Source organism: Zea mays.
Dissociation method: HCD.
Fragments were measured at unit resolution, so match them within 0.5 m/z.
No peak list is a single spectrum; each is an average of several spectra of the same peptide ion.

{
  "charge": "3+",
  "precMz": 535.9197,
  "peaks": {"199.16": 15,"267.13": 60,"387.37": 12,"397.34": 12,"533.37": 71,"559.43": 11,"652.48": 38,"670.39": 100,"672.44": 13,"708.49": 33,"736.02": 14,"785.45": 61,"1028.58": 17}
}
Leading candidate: HFFFELDHEQTR (prob. 90%)
Calculated mass: 1604.7372 Da
Explained intensity: 82%
Bonds covered: 4 of 11
Labelled peaks: y4 533.37 | y5 670.39 | y6 785.45 | b5 708.49 | y3-NH3 387.37 | b2-H2O or y4^2 267.13 | y10-H2O^2 or y5-H2O 652.48